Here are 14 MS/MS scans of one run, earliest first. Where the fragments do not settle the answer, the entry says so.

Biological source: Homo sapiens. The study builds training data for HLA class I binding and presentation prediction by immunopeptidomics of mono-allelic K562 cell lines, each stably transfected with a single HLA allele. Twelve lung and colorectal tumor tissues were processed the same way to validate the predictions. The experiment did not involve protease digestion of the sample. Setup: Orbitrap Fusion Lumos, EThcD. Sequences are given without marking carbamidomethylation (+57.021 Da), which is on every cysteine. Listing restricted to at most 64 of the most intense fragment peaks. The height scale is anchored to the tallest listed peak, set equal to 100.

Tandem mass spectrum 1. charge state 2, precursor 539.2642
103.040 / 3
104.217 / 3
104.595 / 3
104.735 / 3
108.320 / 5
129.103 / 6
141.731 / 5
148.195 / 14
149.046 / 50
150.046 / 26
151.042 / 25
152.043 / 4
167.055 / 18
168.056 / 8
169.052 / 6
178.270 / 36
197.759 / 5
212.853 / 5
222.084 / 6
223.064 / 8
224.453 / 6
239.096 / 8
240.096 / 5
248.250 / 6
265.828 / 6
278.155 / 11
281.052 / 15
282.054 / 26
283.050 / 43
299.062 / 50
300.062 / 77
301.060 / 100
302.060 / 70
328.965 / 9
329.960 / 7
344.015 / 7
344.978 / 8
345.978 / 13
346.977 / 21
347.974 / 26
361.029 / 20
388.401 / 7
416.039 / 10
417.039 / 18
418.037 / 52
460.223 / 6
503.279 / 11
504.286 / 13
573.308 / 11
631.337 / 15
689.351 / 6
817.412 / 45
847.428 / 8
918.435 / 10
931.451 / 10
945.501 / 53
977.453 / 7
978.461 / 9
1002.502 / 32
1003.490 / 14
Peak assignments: 278.155 = y2, 847.428 = y7, 503.279 = z4, 631.337 = z5, 689.351 = c6, 817.412 = c7, 945.501 = c8, 931.451 = y8-NH3, 504.286 = z4+H
Likeliest peptide: ETAEQLQKM (prob. 90%)

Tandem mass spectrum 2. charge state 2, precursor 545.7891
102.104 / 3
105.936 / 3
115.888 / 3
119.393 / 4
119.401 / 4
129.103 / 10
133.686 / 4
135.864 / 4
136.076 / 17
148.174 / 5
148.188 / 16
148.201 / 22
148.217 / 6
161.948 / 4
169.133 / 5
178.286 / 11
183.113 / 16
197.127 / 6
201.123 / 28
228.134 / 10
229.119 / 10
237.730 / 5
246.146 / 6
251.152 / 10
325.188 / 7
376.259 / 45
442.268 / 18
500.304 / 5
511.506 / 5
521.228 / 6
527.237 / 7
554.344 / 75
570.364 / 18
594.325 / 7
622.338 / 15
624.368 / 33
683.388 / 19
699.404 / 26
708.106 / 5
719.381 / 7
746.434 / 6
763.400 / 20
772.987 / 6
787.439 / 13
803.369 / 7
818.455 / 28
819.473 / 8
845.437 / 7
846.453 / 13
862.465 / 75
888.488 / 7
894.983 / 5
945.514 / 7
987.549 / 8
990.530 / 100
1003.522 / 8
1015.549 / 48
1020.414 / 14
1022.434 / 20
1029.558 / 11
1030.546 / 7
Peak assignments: 246.146 = y2, 442.268 = y4, 570.364 = y5, 699.404 = y6, 862.465 = y7, 554.344 = z5, 683.388 = z6, 846.453 = z7, 945.514 = z8, 229.119 = b2, 521.228 = b4, 845.437 = b7, 763.400 = c6, 990.530 = c8, 228.134 = y2-H2O, 201.123 = a2, 169.133 = internal-PV-CO, 197.127 = internal-PV, 325.188 = internal-PVQ, 136.076 = Imm-Y
Likeliest peptide: EVYEKPVQV (prob. 90%)

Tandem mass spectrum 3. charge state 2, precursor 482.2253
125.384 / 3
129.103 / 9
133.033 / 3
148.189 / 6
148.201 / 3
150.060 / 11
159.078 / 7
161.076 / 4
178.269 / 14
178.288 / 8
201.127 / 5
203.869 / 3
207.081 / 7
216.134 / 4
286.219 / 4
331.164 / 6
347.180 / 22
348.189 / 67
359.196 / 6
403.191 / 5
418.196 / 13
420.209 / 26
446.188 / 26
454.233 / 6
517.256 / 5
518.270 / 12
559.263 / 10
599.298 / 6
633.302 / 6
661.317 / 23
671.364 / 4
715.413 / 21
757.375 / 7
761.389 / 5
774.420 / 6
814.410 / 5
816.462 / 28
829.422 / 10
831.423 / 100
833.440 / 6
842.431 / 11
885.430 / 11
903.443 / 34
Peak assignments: 150.060 = y1, 207.081 = y2, 518.270 = y5, 633.302 = y6, 761.389 = y7, 331.164 = b3, 446.188 = b4, 757.375 = b7, 814.410 = b8, 348.189 = c3, 661.317 = c6, 831.423 = c8, 347.180 = c3-H, 559.263 = c5-H, 418.196 = a4, 216.134 = internal-SK
Likeliest peptide: DSKDPTLGM (prob. 99%)

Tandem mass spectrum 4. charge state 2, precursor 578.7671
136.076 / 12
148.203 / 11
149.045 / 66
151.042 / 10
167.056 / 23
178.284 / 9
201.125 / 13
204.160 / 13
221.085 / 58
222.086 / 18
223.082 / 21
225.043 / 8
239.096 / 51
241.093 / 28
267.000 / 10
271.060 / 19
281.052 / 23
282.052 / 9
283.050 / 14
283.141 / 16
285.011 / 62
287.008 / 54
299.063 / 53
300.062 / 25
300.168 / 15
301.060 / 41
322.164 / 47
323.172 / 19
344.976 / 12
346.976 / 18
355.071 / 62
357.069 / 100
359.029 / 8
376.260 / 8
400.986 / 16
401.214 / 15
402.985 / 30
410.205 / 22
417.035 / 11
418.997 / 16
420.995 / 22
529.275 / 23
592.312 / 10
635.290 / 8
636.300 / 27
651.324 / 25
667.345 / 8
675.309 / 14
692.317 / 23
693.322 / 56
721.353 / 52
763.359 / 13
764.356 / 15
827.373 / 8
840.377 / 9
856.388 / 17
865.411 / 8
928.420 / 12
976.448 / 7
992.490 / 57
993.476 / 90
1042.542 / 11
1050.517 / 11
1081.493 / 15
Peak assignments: 667.345 = y5, 827.373 = y6, 928.420 = y7, 322.164 = z2, 651.324 = z5, 992.490 = c8, 323.172 = z2+H, 410.205 = z3+H, 201.125 = a2, 136.076 = Imm-Y
Likeliest peptide: EVTCEISRY (prob. 90%)

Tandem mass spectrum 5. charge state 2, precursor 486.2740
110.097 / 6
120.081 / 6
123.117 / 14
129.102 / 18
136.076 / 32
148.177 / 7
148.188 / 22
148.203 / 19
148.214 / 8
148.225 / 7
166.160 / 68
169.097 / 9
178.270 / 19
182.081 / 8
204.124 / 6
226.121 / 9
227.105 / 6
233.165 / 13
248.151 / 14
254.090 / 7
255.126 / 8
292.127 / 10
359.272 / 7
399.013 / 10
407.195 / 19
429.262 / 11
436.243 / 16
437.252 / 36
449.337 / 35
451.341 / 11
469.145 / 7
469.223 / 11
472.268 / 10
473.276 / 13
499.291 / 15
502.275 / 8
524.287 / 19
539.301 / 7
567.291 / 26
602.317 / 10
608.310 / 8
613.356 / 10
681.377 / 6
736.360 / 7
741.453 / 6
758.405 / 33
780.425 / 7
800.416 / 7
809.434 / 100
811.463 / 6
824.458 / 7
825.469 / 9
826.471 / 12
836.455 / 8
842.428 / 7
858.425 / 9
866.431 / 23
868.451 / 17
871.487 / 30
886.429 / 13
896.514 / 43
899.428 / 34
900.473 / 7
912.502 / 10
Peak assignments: 613.356 = y6, 741.453 = y7, 826.471 = z8, 473.276 = c4, 602.317 = c5, 758.405 = c7, 871.487 = c8, 436.243 = c8^2, 825.469 = y8-NH3, 836.455 = b8-H2O
Likeliest peptide: ETKPEVGLV (prob. 90%)

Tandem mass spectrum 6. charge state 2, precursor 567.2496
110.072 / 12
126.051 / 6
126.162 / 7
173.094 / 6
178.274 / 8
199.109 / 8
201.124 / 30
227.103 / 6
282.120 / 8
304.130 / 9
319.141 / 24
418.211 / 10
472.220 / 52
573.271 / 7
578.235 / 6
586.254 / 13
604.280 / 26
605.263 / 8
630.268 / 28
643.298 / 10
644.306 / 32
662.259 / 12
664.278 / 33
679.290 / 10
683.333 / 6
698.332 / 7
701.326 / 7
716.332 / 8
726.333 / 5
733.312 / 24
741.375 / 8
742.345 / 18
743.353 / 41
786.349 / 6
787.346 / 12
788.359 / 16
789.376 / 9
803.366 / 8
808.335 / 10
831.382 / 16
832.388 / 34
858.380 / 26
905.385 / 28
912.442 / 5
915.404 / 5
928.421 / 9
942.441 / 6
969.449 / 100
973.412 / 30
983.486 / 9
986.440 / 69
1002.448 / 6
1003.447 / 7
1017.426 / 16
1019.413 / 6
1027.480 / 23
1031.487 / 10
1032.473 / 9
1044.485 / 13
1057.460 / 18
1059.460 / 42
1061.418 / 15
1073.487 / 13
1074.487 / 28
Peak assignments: 319.141 = y2, 418.211 = y3, 578.235 = y4, 679.290 = y5, 808.335 = y6, 905.385 = y7, 1002.448 = z8, 733.312 = c6, 832.388 = c7, 969.449 = c8, 304.130 = z2+H, 664.278 = z5+H, 831.382 = c7-H, 201.124 = a2, 110.072 = Imm-H, 1003.447 = z8 iso1
Likeliest peptide: DIPETCVHY (prob. 99%)

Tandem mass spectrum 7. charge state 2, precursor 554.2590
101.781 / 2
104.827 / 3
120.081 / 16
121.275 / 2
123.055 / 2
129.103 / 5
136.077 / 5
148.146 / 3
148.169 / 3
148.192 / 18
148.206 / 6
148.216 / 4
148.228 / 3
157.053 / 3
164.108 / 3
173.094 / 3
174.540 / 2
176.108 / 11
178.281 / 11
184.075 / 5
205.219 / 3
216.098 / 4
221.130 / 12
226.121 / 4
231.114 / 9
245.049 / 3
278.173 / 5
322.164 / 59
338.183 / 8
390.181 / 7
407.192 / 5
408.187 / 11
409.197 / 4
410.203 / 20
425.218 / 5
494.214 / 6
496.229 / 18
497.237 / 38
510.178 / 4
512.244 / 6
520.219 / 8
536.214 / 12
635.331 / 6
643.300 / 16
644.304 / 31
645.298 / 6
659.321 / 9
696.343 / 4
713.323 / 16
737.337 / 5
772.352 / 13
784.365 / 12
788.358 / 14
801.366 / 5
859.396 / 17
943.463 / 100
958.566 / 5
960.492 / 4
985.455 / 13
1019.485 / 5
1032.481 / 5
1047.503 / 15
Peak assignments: 338.183 = y2, 425.218 = y3, 512.244 = y4, 659.321 = y5, 788.358 = y6, 859.396 = y7, 322.164 = z2, 409.197 = z3, 496.229 = z4, 643.300 = z5, 772.352 = z6, 943.463 = c8, 408.187 = y3-NH3, 410.203 = z3+H, 497.237 = z4+H, 644.304 = z5+H, 231.114 = b2-H2O, 221.130 = a2, 173.094 = internal-TA, 120.081 = Imm-F, 136.077 = Imm-Y
Likeliest peptide: FTAEFSSRY (prob. 99%)

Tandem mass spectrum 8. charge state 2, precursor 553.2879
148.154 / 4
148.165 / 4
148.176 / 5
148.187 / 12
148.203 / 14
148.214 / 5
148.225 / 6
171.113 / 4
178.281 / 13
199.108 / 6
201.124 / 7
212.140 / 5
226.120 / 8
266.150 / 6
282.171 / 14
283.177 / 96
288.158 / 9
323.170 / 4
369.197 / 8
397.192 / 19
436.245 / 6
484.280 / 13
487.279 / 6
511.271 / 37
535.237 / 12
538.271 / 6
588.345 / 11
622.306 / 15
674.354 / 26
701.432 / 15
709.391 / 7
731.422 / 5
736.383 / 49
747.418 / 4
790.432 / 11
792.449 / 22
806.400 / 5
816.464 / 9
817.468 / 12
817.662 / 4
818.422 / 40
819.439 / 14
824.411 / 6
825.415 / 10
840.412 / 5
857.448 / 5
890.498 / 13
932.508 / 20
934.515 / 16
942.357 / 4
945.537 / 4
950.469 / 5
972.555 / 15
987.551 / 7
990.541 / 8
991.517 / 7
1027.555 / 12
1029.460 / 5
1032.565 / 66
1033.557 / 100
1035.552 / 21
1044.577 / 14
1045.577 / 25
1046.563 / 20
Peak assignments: 288.158 = y3, 484.280 = y5, 709.391 = y7, 824.411 = z8, 266.150 = b3, 397.192 = b4, 622.306 = b6, 818.422 = b8, 212.140 = c2, 283.177 = c3, 511.271 = c5, 736.383 = c7, 932.508 = c9, 1033.557 = c10, 825.415 = z8+H, 282.171 = c3-H, 369.197 = a4, 790.432 = a8, 171.113 = internal-PT-CO, 199.108 = internal-PT, 226.120 = internal-PQ, 323.170 = internal-PQP
Likeliest peptide: PPAMPQPVPTA (prob. 99%)

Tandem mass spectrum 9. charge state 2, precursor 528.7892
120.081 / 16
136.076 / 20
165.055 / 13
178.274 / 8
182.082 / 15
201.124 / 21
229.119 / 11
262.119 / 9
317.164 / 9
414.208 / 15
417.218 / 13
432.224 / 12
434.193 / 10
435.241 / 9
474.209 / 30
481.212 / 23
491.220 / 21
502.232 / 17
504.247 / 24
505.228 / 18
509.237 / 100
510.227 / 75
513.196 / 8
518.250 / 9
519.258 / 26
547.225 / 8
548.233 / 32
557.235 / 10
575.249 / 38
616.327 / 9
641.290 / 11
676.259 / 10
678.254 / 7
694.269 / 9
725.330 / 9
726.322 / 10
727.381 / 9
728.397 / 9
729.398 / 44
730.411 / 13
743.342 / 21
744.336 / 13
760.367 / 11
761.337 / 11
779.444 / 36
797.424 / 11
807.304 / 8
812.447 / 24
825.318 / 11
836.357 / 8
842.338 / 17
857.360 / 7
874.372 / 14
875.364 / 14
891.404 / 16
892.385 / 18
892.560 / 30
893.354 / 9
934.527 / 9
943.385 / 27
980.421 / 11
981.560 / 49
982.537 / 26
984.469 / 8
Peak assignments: 182.082 = y1, 432.224 = y3, 519.258 = y4, 729.398 = y6, 616.327 = z5, 812.447 = z7, 229.119 = b2, 779.444 = c7, 417.218 = z3+H, 504.247 = z4+H, 201.124 = a2, 136.076 = Imm-Y
Likeliest peptide: EVVPISHLY (prob. 99%)

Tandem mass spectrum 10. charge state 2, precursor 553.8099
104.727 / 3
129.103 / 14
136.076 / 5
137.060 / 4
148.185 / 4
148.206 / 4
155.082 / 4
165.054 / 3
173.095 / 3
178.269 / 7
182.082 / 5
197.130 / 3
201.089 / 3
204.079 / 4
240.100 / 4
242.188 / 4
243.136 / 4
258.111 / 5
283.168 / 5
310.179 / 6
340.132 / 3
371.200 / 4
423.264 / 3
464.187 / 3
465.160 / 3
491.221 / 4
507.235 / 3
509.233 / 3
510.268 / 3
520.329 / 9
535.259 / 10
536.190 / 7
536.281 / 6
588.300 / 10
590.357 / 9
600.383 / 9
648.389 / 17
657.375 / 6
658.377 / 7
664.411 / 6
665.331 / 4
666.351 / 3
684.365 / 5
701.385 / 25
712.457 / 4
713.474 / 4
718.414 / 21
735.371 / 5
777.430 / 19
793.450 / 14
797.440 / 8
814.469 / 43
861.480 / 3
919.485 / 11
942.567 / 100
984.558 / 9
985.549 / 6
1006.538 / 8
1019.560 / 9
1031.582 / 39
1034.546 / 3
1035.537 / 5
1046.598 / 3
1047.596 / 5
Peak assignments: 182.082 = y1, 310.179 = y2, 423.264 = y3, 664.411 = y5, 793.450 = y6, 520.329 = z4, 648.389 = z5, 777.430 = z6, 1019.560 = z8, 684.365 = b6, 797.440 = b7, 588.300 = c5, 701.385 = c6, 814.469 = c7, 942.567 = c8, 666.351 = b6-H2O, 240.100 = internal-EQ-H2O, 242.188 = internal-LK, 243.136 = internal-LE, 258.111 = internal-EQ, 136.076 = Imm-Y
Likeliest peptide: ALEEQLLKY (prob. 70%) / EAIEQILKY (prob. 25%)
The evidence is split between these peptides.

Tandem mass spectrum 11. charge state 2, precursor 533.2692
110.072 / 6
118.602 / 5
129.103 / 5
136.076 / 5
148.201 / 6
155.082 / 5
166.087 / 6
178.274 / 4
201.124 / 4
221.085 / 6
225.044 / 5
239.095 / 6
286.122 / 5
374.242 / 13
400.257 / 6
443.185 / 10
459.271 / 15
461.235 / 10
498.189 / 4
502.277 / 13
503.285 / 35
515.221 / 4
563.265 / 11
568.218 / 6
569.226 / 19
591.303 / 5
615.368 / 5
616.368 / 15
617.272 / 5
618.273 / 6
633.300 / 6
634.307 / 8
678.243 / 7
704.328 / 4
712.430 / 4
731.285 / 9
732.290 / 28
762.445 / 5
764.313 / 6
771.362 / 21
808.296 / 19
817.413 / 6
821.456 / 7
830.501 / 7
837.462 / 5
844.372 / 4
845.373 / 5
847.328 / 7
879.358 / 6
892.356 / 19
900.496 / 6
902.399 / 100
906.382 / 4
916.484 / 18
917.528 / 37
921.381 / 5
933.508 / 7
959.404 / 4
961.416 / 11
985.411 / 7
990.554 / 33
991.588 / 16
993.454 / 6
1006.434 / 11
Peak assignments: 704.328 = b7, 817.413 = b8, 916.484 = b9, 461.235 = c5, 933.508 = c9, 201.124 = a2
Likeliest peptide: EVASGM[+15.9949]ILVM (prob. 90%)

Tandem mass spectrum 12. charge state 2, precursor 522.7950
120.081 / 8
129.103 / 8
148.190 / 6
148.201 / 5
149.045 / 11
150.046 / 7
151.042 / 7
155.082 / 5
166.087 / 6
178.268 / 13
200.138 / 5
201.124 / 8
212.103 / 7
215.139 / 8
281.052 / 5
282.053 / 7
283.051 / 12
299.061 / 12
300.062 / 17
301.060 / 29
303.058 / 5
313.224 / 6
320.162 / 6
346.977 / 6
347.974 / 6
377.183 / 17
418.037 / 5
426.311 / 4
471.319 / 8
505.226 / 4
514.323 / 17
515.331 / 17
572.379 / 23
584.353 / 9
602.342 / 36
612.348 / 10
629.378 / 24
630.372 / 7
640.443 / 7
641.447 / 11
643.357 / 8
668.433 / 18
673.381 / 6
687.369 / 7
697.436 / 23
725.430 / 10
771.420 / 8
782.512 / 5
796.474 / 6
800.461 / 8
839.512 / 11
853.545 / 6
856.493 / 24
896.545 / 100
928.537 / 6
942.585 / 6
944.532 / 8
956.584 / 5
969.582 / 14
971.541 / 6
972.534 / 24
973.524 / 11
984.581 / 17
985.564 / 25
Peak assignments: 166.087 = y1, 320.162 = y3, 687.369 = z6, 800.461 = z7, 612.348 = b5, 725.430 = b6, 515.331 = c4, 629.378 = c5, 839.512 = c7, 896.545 = c8, 514.323 = c4-H, 201.124 = a2, 584.353 = a5, 697.436 = a6, 120.081 = Imm-F
Likeliest peptide: DIIRNIPGF (prob. 99%)

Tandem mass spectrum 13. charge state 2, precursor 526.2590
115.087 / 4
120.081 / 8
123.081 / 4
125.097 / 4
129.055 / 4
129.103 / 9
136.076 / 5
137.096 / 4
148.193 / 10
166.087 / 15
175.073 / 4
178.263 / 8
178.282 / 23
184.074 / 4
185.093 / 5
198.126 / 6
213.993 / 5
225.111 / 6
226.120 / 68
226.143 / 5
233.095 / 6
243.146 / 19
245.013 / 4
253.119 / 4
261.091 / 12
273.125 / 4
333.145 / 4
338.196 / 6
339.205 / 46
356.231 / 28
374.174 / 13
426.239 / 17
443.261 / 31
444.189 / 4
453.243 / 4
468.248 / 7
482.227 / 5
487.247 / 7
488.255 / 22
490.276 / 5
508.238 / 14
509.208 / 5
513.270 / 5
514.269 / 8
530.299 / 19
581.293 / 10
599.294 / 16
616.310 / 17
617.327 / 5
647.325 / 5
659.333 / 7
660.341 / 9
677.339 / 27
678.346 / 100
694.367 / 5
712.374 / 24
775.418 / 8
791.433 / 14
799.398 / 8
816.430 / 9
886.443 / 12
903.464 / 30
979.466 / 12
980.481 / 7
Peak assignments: 166.087 = y1, 253.119 = y2, 453.243 = y4, 581.293 = y5, 678.346 = y6, 791.433 = y7, 775.418 = z7, 261.091 = b2, 374.174 = b3, 599.294 = b5, 712.374 = b6, 799.398 = b7, 886.443 = b8, 488.255 = c4, 616.310 = c5, 816.430 = c7, 903.464 = c8, 660.341 = y6-H2O, 694.367 = b6-H2O, 487.247 = c4-H, 233.095 = a2, 175.073 = internal-SS, 198.126 = internal-PQ-CO, 226.120 = internal-PQ, 339.205 = internal-IPQ, 426.239 = internal-PQIS, 513.270 = internal-PQISS, 120.081 = Imm-F
Likeliest peptide: EMIPQISSF (prob. 99%)

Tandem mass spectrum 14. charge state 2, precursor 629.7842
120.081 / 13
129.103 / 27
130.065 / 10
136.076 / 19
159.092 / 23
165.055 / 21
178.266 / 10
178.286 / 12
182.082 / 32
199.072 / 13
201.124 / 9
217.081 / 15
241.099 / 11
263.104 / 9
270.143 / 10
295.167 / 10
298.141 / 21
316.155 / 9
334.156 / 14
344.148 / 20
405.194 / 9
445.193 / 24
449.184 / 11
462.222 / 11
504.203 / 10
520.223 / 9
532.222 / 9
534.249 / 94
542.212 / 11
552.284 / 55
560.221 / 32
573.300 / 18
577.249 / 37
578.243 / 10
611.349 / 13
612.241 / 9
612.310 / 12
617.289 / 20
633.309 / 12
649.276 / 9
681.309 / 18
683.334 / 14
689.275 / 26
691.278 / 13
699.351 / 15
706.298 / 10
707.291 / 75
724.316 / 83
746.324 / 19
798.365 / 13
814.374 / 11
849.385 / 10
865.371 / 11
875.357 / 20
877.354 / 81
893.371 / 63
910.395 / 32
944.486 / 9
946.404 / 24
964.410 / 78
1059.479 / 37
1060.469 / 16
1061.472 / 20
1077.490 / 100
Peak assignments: 182.082 = y1, 295.167 = y2, 552.284 = y4, 699.351 = y5, 814.374 = y6, 683.334 = z5, 798.365 = z6, 217.081 = b2, 316.155 = b3, 445.193 = b4, 560.221 = b5, 707.291 = b6, 893.371 = b7, 964.410 = b8, 1077.490 = b9, 462.222 = c4, 577.249 = c5, 724.316 = c6, 910.395 = c7, 199.072 = b2-H2O, 298.141 = b3-H2O, 542.212 = b5-H2O, 689.275 = b6-H2O, 875.357 = b7-H2O, 946.404 = b8-H2O, 1059.479 = b9-H2O, 865.371 = a7, 201.124 = internal-TV, 263.104 = internal-DF, 334.156 = internal-FW, 344.148 = internal-VED, 405.194 = internal-FWA, 449.184 = internal-DFW, 520.223 = internal-DFWA, 120.081 = Imm-F, 136.076 = Imm-Y, 159.092 = Imm-W
Likeliest peptide: DTVEDFWALY (prob. 99%)